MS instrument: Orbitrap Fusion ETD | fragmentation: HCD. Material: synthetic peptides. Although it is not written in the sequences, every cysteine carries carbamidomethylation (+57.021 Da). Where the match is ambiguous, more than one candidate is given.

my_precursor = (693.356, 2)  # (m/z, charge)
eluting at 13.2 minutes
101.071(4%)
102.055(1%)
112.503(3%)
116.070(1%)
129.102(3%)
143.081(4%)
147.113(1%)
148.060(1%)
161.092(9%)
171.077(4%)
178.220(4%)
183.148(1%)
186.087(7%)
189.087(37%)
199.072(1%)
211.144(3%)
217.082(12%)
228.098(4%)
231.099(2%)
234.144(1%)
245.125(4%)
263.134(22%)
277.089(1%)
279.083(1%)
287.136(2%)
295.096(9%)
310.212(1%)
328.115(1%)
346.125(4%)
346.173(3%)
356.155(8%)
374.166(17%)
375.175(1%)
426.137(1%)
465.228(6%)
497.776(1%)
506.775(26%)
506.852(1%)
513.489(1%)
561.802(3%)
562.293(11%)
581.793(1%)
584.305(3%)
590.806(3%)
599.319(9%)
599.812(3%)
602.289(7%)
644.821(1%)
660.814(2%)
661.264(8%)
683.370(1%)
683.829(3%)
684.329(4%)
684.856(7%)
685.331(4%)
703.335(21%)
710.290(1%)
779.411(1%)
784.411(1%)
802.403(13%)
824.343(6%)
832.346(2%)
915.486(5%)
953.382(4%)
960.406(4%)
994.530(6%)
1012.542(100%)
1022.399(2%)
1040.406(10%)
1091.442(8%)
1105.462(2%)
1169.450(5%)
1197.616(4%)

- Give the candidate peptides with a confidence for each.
  STGQPLVTHSGSSK, 99%

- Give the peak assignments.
  101.071  immonium Q
129.102  y1-H2O+
147.113  y1+
161.092  a2+
171.077  b2-H2O+
183.148  internal PL-CO
186.087  internal GQ
189.087  b2+
211.144  internal PL
228.098  b3-H2O+
234.144  y2+
287.136  internal TGQ
310.212  internal PLV
346.173  a4+
356.155  b4-H2O+
374.166  b4+
375.175  b4+ isotope
465.228  y5+
506.775  y10++
561.802  y11-H2O++
562.293  y11-NH3++
584.305  b6+
590.806  y12-NH3++
599.319  y12++
599.812  y12++ isotope
602.289  y6+
683.370  b7+
685.331  y7-H2O+
703.335  y7+
784.411  b8+
802.403  y8+
915.486  y9+
994.530  y10-H2O+
1012.542  y10+
1197.616  y12+

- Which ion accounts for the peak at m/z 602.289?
  That peak, m/z 602.289, is y6+: the last 6 residues (HSGSSK), charge 1+.

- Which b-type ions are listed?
  b2, b4, b6, b7 and b8.